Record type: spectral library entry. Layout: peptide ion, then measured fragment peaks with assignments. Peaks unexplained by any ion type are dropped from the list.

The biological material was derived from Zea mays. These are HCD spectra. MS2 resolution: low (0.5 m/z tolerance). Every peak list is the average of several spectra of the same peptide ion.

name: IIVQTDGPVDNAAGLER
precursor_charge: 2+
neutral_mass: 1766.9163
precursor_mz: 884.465
x: [175.16, 199.23, 227.25, 304.24, 326.31, 400.25, 426.31, 454.32, 474.37, 545.40, 616.43, 713.45, 730.47, 731.48, 762.64, 845.55, 1041.61, 1042.62, 1098.64, 1099.66, 1213.65, 1214.65, 1314.70, 1315.71, 1424.82, 1425.74, 1442.75, 1443.77, 1541.84]
intensity: [20, 49, 58, 9, 13, 10, 9, 10, 19, 17, 11, 11, 38, 10, 8, 33, 43, 17, 100, 36, 43, 18, 60, 30, 7, 16, 17, 8, 10]
assignment: ["y1", "a2", "b2", "y2", "b3", "y3-NH3", "a4", "b4", "y4", "y5", "y6", "y7-NH3", "y7", "y7 isotope", "y15-H2O^2+", "y8", "y10", "y10 isotope", "y11", "y11 isotope", "y12", "y12 isotope", "y13", "y13 isotope", "y14-H2O", "y14-NH3", "y14", "y14 isotope", "y15"]
Probability correct: 99%

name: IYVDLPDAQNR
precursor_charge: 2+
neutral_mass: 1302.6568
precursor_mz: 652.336
x: [135.97, 175.12, 249.18, 277.18, 376.24, 400.25, 417.27, 463.28, 488.32, 489.36, 491.35, 603.35, 643.46, 700.44, 813.51, 814.53, 887.60, 928.50, 929.52, 1027.57, 1028.60]
intensity: [55, 14, 57, 39, 6, 6, 5, 7, 46, 6, 16, 10, 12, 100, 41, 12, 10, 48, 16, 57, 17]
assignment: ["imm Y", "y1", "a2", "b2", "b3", "y3-NH3", "y3", "a4", "y4", "y4 isotope", "b4", "y5", "prec-H2O^2+", "y6", "y7", "y7 isotope", "b8", "y8", "y8 isotope", "y9", "y9 isotope"]
Probability correct: 99%

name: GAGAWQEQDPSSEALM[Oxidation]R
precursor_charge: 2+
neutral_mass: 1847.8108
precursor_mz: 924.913
x: [129.10, 159.15, 175.11, 186.14, 229.13, 257.14, 415.33, 426.25, 443.34, 444.35, 453.85, 506.43, 553.24, 554.31, 571.37, 635.51, 683.41, 722.43, 906.48, 907.51, 943.48, 1021.49, 1132.54, 1149.62, 1150.66, 1196.63, 1214.62, 1215.70, 1278.63, 1279.59, 1389.70, 1406.69, 1407.71]
intensity: [8, 29, 9, 12, 14, 10, 22, 7, 24, 9, 7, 11, 7, 8, 9, 9, 10, 13, 100, 39, 9, 30, 7, 25, 9, 7, 29, 12, 26, 12, 9, 16, 8]
assignment: ["b2", "imm W", "y1", "b3", "a4", "b4", "a5", "b5-NH3", "b5", "b5 isotope", "y8^2+", "y4", "b6-H2O", "b6-NH3", "b6", "y5", "b7-NH3", "y6", "y8", "y8 isotope", "b9", "y9", "y10-NH3", "y10", "y10 isotope", "b12-H2O", "b12", "b12 isotope", "y11", "y11 isotope", "y12-NH3", "y12", "y12 isotope"]
Probability correct: 99%